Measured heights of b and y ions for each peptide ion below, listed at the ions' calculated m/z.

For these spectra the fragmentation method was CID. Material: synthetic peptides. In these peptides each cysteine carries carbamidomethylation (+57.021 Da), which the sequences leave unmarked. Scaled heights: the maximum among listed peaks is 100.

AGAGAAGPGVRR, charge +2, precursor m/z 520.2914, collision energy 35
mass_to_charge:175.119 int:38 annotation:y1
mass_to_charge:200.103 int:12 annotation:b3
mass_to_charge:257.124 int:32 annotation:b4
mass_to_charge:321.196 int:31 annotation:y6++
mass_to_charge:328.162 int:48 annotation:b5
mass_to_charge:331.220 int:9 annotation:y2
mass_to_charge:356.714 int:34 annotation:y7++
mass_to_charge:392.233 int:28 annotation:y8++
mass_to_charge:399.199 int:28 annotation:b6
mass_to_charge:420.744 int:54 annotation:y9++
mass_to_charge:430.288 int:6 annotation:y3
mass_to_charge:433.236 int:52 annotation:b11++
mass_to_charge:456.220 int:82 annotation:b7
mass_to_charge:484.773 int:37 annotation:y11++
mass_to_charge:487.310 int:9 annotation:y4
mass_to_charge:553.273 int:8 annotation:b8
mass_to_charge:584.363 int:32 annotation:y5
mass_to_charge:610.294 int:5 annotation:b9
mass_to_charge:641.384 int:48 annotation:y6
mass_to_charge:709.363 int:8 annotation:b10
mass_to_charge:712.421 int:29 annotation:y7
mass_to_charge:783.458 int:9 annotation:y8
mass_to_charge:840.480 int:3 annotation:y9
mass_to_charge:865.464 int:100 annotation:b11
mass_to_charge:911.517 int:2 annotation:y10

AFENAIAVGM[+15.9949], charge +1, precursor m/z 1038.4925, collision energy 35
mass_to_charge:393.180 int:8 annotation:y4
mass_to_charge:462.198 int:3 annotation:b4
mass_to_charge:506.264 int:6 annotation:y5
mass_to_charge:533.235 int:9 annotation:b5
mass_to_charge:646.320 int:17 annotation:b6
mass_to_charge:717.357 int:17 annotation:b7
mass_to_charge:816.425 int:100 annotation:b8
mass_to_charge:820.387 int:7 annotation:y8
mass_to_charge:873.446 int:34 annotation:b9

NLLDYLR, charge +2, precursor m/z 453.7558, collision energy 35
mass_to_charge:175.119 int:3 annotation:y1
mass_to_charge:228.134 int:39 annotation:b2
mass_to_charge:288.203 int:3 annotation:y2
mass_to_charge:340.192 int:1 annotation:y5++
mass_to_charge:341.218 int:21 annotation:b3
mass_to_charge:396.734 int:2 annotation:y6++
mass_to_charge:566.293 int:38 annotation:y4
mass_to_charge:679.377 int:100 annotation:y5
mass_to_charge:732.393 int:1 annotation:b6
mass_to_charge:792.461 int:1 annotation:y6

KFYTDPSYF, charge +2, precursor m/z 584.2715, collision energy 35
mass_to_charge:166.086 int:7 annotation:y1
mass_to_charge:276.171 int:3 annotation:b2
mass_to_charge:329.150 int:14 annotation:y2
mass_to_charge:416.182 int:1 annotation:y3
mass_to_charge:439.234 int:7 annotation:b3
mass_to_charge:501.732 int:22 annotation:b8++
mass_to_charge:513.234 int:37 annotation:y4
mass_to_charge:540.282 int:11 annotation:b4
mass_to_charge:628.261 int:11 annotation:y5
mass_to_charge:655.309 int:33 annotation:b5
mass_to_charge:729.309 int:7 annotation:y6
mass_to_charge:752.361 int:2 annotation:b6
mass_to_charge:839.393 int:23 annotation:b7
mass_to_charge:892.372 int:3 annotation:y7
mass_to_charge:1002.457 int:100 annotation:b8

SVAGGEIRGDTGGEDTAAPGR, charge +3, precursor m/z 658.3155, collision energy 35
mass_to_charge:258.145 int:2 annotation:b3
mass_to_charge:329.193 int:16 annotation:y3
mass_to_charge:400.230 int:22 annotation:y4
mass_to_charge:471.267 int:16 annotation:y5
mass_to_charge:501.230 int:2 annotation:b6
mass_to_charge:516.241 int:2 annotation:y11++
mass_to_charge:522.259 int:2 annotation:b11++
mass_to_charge:550.770 int:2 annotation:b12++
mass_to_charge:572.315 int:9 annotation:y6
mass_to_charge:573.755 int:4 annotation:y12++
mass_to_charge:579.281 int:3 annotation:b13++
mass_to_charge:602.265 int:3 annotation:y13++
mass_to_charge:614.314 int:3 annotation:b7
mass_to_charge:643.802 int:9 annotation:b14++
mass_to_charge:680.316 int:3 annotation:y14++
mass_to_charge:687.342 int:11 annotation:y7
mass_to_charge:701.316 int:7 annotation:b15++
mass_to_charge:736.858 int:8 annotation:y15++
mass_to_charge:751.840 int:13 annotation:b16++
mass_to_charge:770.416 int:4 annotation:b8
mass_to_charge:787.358 int:23 annotation:b17++
mass_to_charge:801.379 int:5 annotation:y16++
mass_to_charge:816.385 int:2 annotation:y8
mass_to_charge:822.877 int:12 annotation:b18++
mass_to_charge:829.890 int:10 annotation:y17++
mass_to_charge:858.401 int:15 annotation:y18++
mass_to_charge:873.406 int:2 annotation:y9
mass_to_charge:893.919 int:100 annotation:y19++
mass_to_charge:930.428 int:2 annotation:y10
mass_to_charge:942.464 int:2 annotation:b10
mass_to_charge:943.454 int:1 annotation:y20++
mass_to_charge:1043.512 int:2 annotation:b11
mass_to_charge:1100.533 int:2 annotation:b12

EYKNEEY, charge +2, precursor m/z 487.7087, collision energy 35
mass_to_charge:182.081 int:100 annotation:y1
mass_to_charge:293.113 int:11 annotation:b2
mass_to_charge:311.124 int:7 annotation:y2
mass_to_charge:341.656 int:3 annotation:y5++
mass_to_charge:397.172 int:27 annotation:b6++
mass_to_charge:421.208 int:3 annotation:b3
mass_to_charge:423.187 int:3 annotation:y6++
mass_to_charge:440.166 int:7 annotation:y3
mass_to_charge:535.251 int:4 annotation:b4
mass_to_charge:554.209 int:3 annotation:y4
mass_to_charge:664.294 int:4 annotation:b5
mass_to_charge:682.304 int:9 annotation:y5
mass_to_charge:793.336 int:20 annotation:b6

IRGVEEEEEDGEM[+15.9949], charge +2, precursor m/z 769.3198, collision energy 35
mass_to_charge:270.192 int:6 annotation:b2
mass_to_charge:295.096 int:5 annotation:y2
mass_to_charge:327.214 int:3 annotation:b3
mass_to_charge:352.117 int:16 annotation:y3
mass_to_charge:426.282 int:19 annotation:b4
mass_to_charge:467.144 int:24 annotation:y4
mass_to_charge:471.730 int:2 annotation:b8++
mass_to_charge:536.251 int:1 annotation:b9++
mass_to_charge:555.325 int:35 annotation:b5
mass_to_charge:593.765 int:3 annotation:b10++
mass_to_charge:596.187 int:25 annotation:y5
mass_to_charge:622.276 int:15 annotation:b11++
mass_to_charge:684.367 int:40 annotation:b6
mass_to_charge:686.797 int:45 annotation:b12++
mass_to_charge:712.778 int:3 annotation:y12++
mass_to_charge:725.229 int:30 annotation:y6
mass_to_charge:813.410 int:58 annotation:b7
mass_to_charge:854.272 int:21 annotation:y7
mass_to_charge:942.453 int:65 annotation:b8
mass_to_charge:983.315 int:15 annotation:y8
mass_to_charge:1071.495 int:76 annotation:b9
mass_to_charge:1112.357 int:14 annotation:y9
mass_to_charge:1186.522 int:69 annotation:b10
mass_to_charge:1243.544 int:21 annotation:b11
mass_to_charge:1268.447 int:10 annotation:y11
mass_to_charge:1372.586 int:100 annotation:b12

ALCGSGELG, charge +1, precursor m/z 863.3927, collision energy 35
mass_to_charge:345.159 int:1 annotation:b3
mass_to_charge:489.213 int:3 annotation:b5
mass_to_charge:519.241 int:5 annotation:y6
mass_to_charge:546.234 int:4 annotation:b6
mass_to_charge:675.277 int:36 annotation:b7
mass_to_charge:679.272 int:25 annotation:y7
mass_to_charge:788.361 int:100 annotation:b8

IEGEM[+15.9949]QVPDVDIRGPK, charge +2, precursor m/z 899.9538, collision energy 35
mass_to_charge:301.187 int:2 annotation:y3
mass_to_charge:457.288 int:3 annotation:y4
mass_to_charge:548.311 int:2 annotation:y10++
mass_to_charge:570.372 int:32 annotation:y5
mass_to_charge:576.233 int:2 annotation:b5
mass_to_charge:612.341 int:2 annotation:y11++
mass_to_charge:685.399 int:19 annotation:y6
mass_to_charge:704.292 int:6 annotation:b6
mass_to_charge:749.864 int:1 annotation:b13++
mass_to_charge:750.380 int:2 annotation:y13++
mass_to_charge:778.891 int:34 annotation:y14++
mass_to_charge:784.468 int:29 annotation:y7
mass_to_charge:803.360 int:25 annotation:b7
mass_to_charge:826.901 int:2 annotation:b15++
mass_to_charge:843.412 int:15 annotation:y15++
mass_to_charge:996.547 int:100 annotation:y9
mass_to_charge:1015.440 int:8 annotation:b9
mass_to_charge:1095.616 int:10 annotation:y10
mass_to_charge:1114.509 int:3 annotation:b10
mass_to_charge:1223.674 int:4 annotation:y11
mass_to_charge:1229.535 int:8 annotation:b11
mass_to_charge:1342.620 int:1 annotation:b12
mass_to_charge:1498.721 int:2 annotation:b13
mass_to_charge:1555.742 int:1 annotation:b14